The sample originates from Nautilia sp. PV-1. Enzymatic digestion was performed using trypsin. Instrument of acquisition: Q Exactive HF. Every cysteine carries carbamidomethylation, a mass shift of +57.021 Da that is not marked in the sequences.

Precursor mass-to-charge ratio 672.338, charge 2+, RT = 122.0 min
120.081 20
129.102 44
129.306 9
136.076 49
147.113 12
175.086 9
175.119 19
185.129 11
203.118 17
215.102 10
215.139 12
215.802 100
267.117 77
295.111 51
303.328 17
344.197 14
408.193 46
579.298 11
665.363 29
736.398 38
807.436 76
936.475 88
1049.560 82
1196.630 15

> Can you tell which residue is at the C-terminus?
R, that is, arginine.

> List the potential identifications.
M(+15.99)FLEAAYEVVR
Probability correct: 99%

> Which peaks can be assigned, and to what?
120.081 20 Imm-F
129.102 44 ?
129.306 9 ?
136.076 49 Imm-Y
147.113 12 ?
175.086 9 ?
175.119 19 y1
185.129 11 ?
203.118 17 ?
215.102 10 ?
215.139 12 ?
215.802 100 ?
267.117 77 a2
295.111 51 b2
303.328 17 ?
344.197 14 b3-CH4SO
408.193 46 b3
579.298 11 ?
665.363 29 y5
736.398 38 y6
807.436 76 y7
936.475 88 y8
1049.560 82 y9
1196.630 15 y10

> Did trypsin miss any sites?
None were missed.

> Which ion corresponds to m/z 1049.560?
For m/z 1049.560, the assignment is y9: the last 9 residues (LEAAYEVVR), charge 1+.

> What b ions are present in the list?
b2 and b3.